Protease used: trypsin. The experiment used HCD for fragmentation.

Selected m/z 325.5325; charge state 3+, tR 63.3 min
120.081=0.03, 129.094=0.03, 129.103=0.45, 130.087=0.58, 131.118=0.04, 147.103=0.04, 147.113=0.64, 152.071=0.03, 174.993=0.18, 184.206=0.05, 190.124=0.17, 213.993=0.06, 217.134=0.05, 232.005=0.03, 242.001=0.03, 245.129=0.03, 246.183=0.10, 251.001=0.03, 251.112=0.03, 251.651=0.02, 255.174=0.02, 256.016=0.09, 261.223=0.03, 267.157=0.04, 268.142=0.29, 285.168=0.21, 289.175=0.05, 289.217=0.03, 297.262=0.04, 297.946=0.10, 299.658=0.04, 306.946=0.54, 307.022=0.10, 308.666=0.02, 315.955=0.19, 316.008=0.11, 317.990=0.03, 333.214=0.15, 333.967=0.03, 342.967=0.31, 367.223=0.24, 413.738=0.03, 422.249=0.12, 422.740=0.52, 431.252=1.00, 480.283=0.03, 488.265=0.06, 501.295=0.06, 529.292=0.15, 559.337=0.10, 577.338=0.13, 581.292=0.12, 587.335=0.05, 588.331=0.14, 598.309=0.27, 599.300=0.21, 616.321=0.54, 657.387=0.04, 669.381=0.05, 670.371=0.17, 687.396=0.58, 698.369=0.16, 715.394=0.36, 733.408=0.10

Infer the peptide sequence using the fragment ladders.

The 3+ precursor at m/z 325.5325 corresponds to a neutral mass of 973.576 Da.

y series, C-terminal end first, starting from the mass of water plus a proton (19.018):
y1 147.113: +128.095 = K
y2 246.183: +99.070 = V
y3 333.214: +87.031 = S
y4 480.283: +147.069 = F
y5 577.338: +97.055 = P
The whole peptide (MH+) lies 397.24 above the last y ion, matching a stretch that the mass alone does not identify

Together the steps give [gap 397.24]PFSVK, with each open stretch written as its mass.

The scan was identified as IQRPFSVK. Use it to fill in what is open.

Gap 397.24 -> IQR (397.244)
The whole peptide comes to 973.571 Da, against 973.576 measured.

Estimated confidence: 0.99
Peak assignments: Imm-F 120.081; y1-H2O 129.103; y1-NH3 130.087; y1 147.113; y2 246.183; y5 2+ 289.175; y3 333.214; y6 2+ 367.223; y7-H2O 2+ 422.249; y7-NH3 2+ 422.740; y7 2+ 431.252; y4 480.283; internal-RPFS 488.265; internal-QRPF 529.292; y5 577.338